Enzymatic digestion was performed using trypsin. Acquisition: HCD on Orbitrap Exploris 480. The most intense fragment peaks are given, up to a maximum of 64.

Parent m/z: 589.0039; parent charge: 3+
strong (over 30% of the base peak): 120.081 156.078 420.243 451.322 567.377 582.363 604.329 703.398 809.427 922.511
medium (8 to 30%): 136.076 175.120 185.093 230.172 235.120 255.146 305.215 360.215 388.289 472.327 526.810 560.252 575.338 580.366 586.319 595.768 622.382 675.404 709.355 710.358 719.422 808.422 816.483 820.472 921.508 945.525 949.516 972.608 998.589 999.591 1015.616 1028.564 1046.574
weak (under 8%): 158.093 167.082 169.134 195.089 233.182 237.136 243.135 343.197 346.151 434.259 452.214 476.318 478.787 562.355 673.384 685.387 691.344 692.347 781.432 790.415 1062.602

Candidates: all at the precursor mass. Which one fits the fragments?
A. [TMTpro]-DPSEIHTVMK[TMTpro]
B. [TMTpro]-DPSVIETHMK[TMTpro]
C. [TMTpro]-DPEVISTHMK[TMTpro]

Answer B: [TMTpro]-DPSVIETHMK[TMTpro].

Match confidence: 99%
Peaks accounted for: y1+ at 451.322; y2+ at 582.363; y3+ at 719.422; y3++ at 360.215; y4+ at 820.472; y5+ at 949.516; y6+ at 1062.602; y9++ at 673.384; b1+ at 420.243; b3+ at 604.329; b4+ at 703.398; b5+ at 816.483; b6+ at 945.525; b7+ at 1046.574; b3-H2O+ at 586.319; b4-H2O+ at 685.387; b7-H2O+ at 1028.564; a4+ at 675.404; tag ion at 305.215